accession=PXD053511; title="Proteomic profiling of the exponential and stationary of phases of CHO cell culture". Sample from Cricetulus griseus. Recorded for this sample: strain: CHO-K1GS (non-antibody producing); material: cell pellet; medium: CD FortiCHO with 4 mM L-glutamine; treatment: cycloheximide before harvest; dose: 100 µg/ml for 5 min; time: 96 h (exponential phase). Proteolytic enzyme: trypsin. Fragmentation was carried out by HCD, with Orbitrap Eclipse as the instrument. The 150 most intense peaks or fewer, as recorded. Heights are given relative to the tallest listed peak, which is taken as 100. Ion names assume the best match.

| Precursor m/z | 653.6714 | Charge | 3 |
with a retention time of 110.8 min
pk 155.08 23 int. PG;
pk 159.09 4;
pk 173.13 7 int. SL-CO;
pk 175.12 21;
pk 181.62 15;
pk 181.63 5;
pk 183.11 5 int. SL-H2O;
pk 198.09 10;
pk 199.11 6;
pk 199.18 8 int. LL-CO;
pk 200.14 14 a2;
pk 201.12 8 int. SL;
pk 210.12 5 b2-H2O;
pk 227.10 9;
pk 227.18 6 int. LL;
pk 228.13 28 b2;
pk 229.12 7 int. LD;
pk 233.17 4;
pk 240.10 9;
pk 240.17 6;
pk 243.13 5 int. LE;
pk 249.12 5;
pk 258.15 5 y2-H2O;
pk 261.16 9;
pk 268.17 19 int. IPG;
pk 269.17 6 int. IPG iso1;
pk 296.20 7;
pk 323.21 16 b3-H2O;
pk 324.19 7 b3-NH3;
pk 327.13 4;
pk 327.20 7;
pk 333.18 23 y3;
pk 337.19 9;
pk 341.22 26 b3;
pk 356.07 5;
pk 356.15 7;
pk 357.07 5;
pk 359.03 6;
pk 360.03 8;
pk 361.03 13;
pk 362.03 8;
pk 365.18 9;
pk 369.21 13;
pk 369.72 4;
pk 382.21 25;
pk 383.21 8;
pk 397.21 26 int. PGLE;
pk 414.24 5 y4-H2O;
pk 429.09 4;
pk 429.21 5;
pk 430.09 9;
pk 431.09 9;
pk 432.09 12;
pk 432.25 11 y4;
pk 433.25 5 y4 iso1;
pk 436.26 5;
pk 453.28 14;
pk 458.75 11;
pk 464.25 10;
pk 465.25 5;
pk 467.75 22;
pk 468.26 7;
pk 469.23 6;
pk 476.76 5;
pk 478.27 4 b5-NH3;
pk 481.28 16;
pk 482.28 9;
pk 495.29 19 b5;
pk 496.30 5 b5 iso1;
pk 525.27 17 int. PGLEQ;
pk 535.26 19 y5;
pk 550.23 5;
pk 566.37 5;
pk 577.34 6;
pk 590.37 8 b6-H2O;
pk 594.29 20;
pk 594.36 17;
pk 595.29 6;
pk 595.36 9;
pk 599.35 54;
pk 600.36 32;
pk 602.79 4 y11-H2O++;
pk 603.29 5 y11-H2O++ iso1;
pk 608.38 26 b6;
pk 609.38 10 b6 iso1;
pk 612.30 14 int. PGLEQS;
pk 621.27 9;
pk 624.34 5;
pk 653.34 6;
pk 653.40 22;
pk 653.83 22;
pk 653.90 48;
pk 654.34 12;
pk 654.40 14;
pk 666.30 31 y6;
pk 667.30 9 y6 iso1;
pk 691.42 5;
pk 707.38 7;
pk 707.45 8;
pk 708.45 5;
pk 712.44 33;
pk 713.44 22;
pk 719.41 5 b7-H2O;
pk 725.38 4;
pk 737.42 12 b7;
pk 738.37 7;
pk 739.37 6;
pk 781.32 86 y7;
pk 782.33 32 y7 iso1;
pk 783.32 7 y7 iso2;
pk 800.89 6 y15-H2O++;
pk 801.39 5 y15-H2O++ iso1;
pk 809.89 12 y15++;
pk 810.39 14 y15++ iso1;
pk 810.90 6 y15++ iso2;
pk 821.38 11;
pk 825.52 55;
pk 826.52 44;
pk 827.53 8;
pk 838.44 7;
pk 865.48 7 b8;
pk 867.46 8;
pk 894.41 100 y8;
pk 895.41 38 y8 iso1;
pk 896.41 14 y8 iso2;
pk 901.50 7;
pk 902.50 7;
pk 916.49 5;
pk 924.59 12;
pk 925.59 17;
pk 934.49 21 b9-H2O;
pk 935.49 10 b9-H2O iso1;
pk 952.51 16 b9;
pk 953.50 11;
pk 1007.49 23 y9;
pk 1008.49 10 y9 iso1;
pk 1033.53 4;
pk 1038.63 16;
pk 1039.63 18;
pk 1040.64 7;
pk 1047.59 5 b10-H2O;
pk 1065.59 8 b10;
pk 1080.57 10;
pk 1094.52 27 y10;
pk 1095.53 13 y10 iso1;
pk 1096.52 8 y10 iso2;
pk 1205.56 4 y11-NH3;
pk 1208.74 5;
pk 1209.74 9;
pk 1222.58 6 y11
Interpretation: QVIPGLEQSLLDMCVGEK
Confidence: confident, 99%
PTMs: none
Calculated monoisotopic mass: 1957.9853 Da
Bonds covered: 13 of 17
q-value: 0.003
Source protein: peptidylprolyl isomerase (Fkbp11, A0A9J7FAH4)
Protein's organism: Cricetulus griseus
Observed mass: 1957.992 Da
Residues the ladder does not order: Q1-V2, P4-G5, G16-K18